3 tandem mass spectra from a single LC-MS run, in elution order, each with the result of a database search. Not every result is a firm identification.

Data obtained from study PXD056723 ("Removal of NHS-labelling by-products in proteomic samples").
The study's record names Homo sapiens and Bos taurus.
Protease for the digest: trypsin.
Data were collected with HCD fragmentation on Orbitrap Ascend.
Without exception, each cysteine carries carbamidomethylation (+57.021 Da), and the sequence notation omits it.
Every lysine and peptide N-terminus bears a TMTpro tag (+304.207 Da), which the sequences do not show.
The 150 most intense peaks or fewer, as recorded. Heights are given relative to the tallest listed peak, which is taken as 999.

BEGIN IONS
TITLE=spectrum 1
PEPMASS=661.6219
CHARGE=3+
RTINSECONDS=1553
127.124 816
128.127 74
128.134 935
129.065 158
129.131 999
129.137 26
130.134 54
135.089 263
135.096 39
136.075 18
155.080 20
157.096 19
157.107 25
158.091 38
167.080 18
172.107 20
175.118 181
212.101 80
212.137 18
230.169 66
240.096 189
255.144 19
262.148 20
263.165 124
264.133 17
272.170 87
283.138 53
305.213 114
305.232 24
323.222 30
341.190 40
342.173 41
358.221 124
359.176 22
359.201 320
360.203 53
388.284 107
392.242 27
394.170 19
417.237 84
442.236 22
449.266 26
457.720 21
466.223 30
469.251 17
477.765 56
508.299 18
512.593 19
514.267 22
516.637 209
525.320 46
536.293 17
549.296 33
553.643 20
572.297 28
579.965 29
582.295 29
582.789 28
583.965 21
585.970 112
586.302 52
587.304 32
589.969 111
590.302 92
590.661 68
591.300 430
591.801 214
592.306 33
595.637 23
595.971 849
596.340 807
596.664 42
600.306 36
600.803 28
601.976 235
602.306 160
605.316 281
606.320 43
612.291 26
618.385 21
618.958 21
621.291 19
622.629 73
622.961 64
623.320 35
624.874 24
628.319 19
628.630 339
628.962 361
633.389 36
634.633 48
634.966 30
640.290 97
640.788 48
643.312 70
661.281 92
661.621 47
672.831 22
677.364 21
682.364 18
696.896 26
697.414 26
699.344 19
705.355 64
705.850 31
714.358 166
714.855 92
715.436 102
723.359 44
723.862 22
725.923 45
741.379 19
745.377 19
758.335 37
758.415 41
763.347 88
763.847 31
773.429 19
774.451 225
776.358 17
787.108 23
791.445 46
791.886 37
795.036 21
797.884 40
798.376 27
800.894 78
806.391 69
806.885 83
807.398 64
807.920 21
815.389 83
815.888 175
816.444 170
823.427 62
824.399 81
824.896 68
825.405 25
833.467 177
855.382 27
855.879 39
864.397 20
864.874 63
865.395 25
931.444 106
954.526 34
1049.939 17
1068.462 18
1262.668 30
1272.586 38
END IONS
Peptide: SGSS[+79.9663]PGLRDGSGT[+79.9663]PSR with an M+1 precursor [good, 85%] / SGS[+79.9663]SPGLRDGSGT[+79.9663]PSR with an M+1 precursor [speculative, 10%]
Same sequence; the site is what is uncertain.
Modified residues: phosphorylation on S4 and phosphorylation on T13
Intensity explained: 43%
Backbone bonds with an ion: 8 of 15
Fragment ions (top candidate): 127.12 is reporter ion | 128.13 is reporter ion | 128.13 is reporter ion | 129.13 is reporter ion | 129.14 is reporter ion | 130.13 is reporter ion | 157.11 is y1-H2O | 158.09 is y1-NH3 | 175.12 is y1 | 262.15 is y2 | 305.21 is tag ion | 341.19 is y3-H2O | 342.17 is y3-NH3 | 359.20 is y3 | 360.20 is y3+i | 392.24 is b1 | 442.24 is y4-H3PO4 | 449.27 is b2 | 457.72 is y9-H3PO4²⁺ | 508.30 is a3 | 514.27 is y10-H3PO4²⁺ | 536.29 is b3 | 572.30 is b9-H3PO4²⁺ | 591.30 is y12-H3PO4²⁺ | 591.80 is y12-H3PO4²⁺+i | 592.31 is y12-H3PO4²⁺+2i | 605.32 is b4-H3PO4 | 606.32 is b4-H3PO4+i | 612.29 is b9-H2O²⁺ | 621.29 is b9²⁺ | 628.63 is parent-H3PO4³⁺ | 628.96 is parent-H3PO4³⁺+i | 640.29 is y12²⁺ | 640.79 is y12²⁺+i | 643.31 is y7-H3PO4 | 758.34 is y8-H3PO4 | 763.35 is b13-H3PO4²⁺ | 763.85 is b13-H3PO4²⁺+i | 855.38 is b15-H3PO4²⁺ | 855.88 is b15-H3PO4²⁺+i

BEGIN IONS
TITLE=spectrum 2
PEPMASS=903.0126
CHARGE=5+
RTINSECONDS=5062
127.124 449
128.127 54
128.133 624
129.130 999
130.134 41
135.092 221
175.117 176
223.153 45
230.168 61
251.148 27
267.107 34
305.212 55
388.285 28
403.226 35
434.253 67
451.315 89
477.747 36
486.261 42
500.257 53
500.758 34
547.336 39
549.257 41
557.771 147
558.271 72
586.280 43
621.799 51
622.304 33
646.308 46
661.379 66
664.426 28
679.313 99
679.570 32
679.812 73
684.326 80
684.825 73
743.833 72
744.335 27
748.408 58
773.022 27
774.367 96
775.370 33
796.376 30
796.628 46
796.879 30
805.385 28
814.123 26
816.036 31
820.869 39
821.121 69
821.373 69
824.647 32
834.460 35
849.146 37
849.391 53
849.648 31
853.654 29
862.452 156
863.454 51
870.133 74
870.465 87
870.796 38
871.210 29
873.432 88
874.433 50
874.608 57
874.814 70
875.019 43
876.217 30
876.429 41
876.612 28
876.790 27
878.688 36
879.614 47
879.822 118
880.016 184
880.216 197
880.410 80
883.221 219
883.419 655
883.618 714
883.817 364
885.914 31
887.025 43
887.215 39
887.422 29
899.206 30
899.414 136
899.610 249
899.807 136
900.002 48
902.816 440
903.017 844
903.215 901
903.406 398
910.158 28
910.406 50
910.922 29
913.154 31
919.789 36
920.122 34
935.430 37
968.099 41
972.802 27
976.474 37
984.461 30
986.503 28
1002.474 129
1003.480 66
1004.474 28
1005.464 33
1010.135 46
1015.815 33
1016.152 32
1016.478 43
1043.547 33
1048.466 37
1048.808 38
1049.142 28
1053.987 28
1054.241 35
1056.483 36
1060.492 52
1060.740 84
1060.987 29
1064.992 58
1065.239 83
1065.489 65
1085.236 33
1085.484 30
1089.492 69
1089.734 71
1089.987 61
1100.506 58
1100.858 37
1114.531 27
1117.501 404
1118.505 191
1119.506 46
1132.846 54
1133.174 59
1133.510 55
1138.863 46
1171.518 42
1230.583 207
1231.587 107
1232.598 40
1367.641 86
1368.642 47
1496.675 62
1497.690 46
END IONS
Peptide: ELNSNHDGADETS[+79.9663]EKEQQEAIEHIDEVQNEIDR with an M+1 precursor [tentative, 60%] / ELNSNHDGADET[+79.9663]SEKEQQEAIEHIDEVQNEIDR with an M+1 precursor [speculative, 30%]
Same sequence; the site is what is uncertain.
Fragment ions (top candidate): 127.12 is reporter ion | 128.13 is reporter ion | 128.13 is reporter ion | 129.13 is reporter ion | 130.13 is reporter ion | 175.12 is y1 | 305.21 is tag ion | 403.23 is y3 | 434.25 is b1 | 500.26 is b6²⁺ | 500.76 is b6²⁺+i | 547.34 is b2 | 549.26 is b7-NH3²⁺ | 557.77 is b7²⁺ | 558.27 is b7²⁺+i | 586.28 is b8²⁺ | 621.80 is b9²⁺ | 622.30 is b9²⁺+i | 646.31 is y5 | 661.38 is b3 | 679.31 is b10²⁺ | 679.81 is b10²⁺+i | 684.33 is y11²⁺ | 684.83 is y11²⁺+i | 743.83 is b11²⁺ | 744.34 is b11²⁺+i | 748.41 is b4 | 774.37 is y6 | 775.37 is y6+i | 796.38 is y13-H2O²⁺ | 796.88 is y13-H2O²⁺+i | 805.39 is y13²⁺ | 834.46 is a5 | 862.45 is b5 | 863.45 is b5+i | 873.43 is y7 | 874.43 is y7+i | 876.43 is y19³⁺ | 883.22 is parent-H3PO4⁵⁺ | 883.42 is parent-H3PO4⁵⁺+i | 883.62 is parent-H3PO4⁵⁺+2i | 883.82 is parent-H3PO4⁵⁺+3i | 899.21 is parent-H2O⁵⁺ | 899.41 is parent-NH3⁵⁺ | 899.61 is parent-NH3⁵⁺+i | 899.81 is parent-NH3⁵⁺+2i | 900.00 is parent-NH3⁵⁺+3i | 902.82 is parent⁵⁺ | 903.02 is parent⁵⁺+i | 903.22 is parent⁵⁺+2i | 984.46 is y8-H2O | 1002.47 is y8 | 1003.48 is y8+i | 1004.47 is y8+2i | 1005.46 is b21³⁺ | 1048.47 is b22³⁺ | 1048.81 is b22³⁺+i | 1049.14 is b22³⁺+2i | 1089.49 is y18-NH3²⁺ | 1089.99 is y18-NH3²⁺+i | 1114.53 is b7 | 1117.50 is y9 | 1118.51 is y9+i | 1119.51 is y9+2i | 1132.85 is y26³⁺ | 1133.17 is y26³⁺+i | 1133.51 is y26³⁺+2i | 1230.58 is y10 | 1231.59 is y10+i | 1232.60 is y10+2i | 1367.64 is y11 | 1368.64 is y11+i | 1496.68 is y12 | 1497.69 is y12+i

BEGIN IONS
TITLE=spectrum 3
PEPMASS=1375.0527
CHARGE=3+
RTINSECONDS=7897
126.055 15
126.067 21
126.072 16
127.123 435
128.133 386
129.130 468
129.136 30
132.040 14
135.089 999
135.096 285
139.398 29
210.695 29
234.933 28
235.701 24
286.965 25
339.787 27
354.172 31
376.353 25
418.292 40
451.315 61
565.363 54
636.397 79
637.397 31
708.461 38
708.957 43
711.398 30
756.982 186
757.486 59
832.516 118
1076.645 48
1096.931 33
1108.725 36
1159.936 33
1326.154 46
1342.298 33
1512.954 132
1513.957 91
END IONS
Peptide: LFAPVPFPSGSTEDVS[+79.9663]PSGPQQPPPLPQKK with an M+1 precursor [speculative, 30%] / LFAPVPFPSGSTEDVSPS[+79.9663]GPQQPPPLPQKK with an M+1 precursor [speculative, 10%] / LFAPVPFPS[+79.9663]GSTEDVSPSGPQQ[+0.9840]PPPLPQKK [speculative, 10%] / LFAPVPFPS[+79.9663]GSTEDVSPSGPQQPPPLPQKK with an M+1 precursor [speculative, 10%]
Fragment ions (top candidate): 127.12 is reporter ion | 128.13 is reporter ion | 129.13 is reporter ion | 129.14 is reporter ion | 354.17 is PQQ internal | 418.29 is b1 | 451.32 is y1 | 565.36 is b2 | 636.40 is b3 | 637.40 is b3+i | 708.46 is y7²⁺ | 708.96 is y7²⁺+i | 756.98 is y8²⁺ | 757.49 is y8²⁺+i | 832.52 is b5 | 1076.65 is b7 | 1108.73 is y4 | 1512.95 is y8 | 1513.96 is y8+i